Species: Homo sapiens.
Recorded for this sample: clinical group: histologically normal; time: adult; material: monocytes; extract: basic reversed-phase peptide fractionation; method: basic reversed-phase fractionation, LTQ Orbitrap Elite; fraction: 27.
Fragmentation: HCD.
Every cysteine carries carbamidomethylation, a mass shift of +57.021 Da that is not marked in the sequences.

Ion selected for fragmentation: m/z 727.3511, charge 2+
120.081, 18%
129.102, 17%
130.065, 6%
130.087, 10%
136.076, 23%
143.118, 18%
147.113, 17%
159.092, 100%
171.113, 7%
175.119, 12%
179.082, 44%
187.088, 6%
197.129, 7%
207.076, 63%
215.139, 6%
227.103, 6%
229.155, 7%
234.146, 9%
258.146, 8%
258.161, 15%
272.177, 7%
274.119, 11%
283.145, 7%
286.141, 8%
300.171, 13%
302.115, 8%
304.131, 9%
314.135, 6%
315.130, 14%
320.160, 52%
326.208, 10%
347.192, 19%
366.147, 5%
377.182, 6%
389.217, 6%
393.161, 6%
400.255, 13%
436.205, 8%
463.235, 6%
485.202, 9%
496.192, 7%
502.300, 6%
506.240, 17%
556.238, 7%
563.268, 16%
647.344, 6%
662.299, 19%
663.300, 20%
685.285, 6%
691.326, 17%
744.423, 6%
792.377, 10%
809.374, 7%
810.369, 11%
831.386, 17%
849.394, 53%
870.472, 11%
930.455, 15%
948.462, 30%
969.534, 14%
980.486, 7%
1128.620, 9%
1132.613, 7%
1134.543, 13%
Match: [+43.0058]-YLWVGTGASEAEK
Match confidence: 0.99
Elemental formula: C65H96N16O22
Precursor mass error: -0.6 ppm
Cleavages seen: 9 of 12
Protein: Gelsolin (GSN, P06396)
Location: 603-615
Organism: Homo sapiens
Stretches of unproven order: G7-A8, S9-E10, A11-E12
Fragment matches: 159.092 (imm. W), 207.076 (b(1)), 849.394 (y(9)), 320.160 (b(2)), 179.082 (a(1)), 948.462 (y(10)), 136.076 (imm. Y), 347.192 (y(3)), 147.113 (y(1)), 506.240 (b(3)), 691.326 (y(7)), 129.102 (y(1)-H2O), 831.386 (y(9)-H2O), 563.268 (y(5)), 930.455 (y(10)-H2O), 1134.543 (y(11)), 300.171 (internal-LW), 130.087 (y(1)-NH3), 792.377 (y(8)), 258.146 (y(2)-H2O), 272.177 (internal-LW-CO)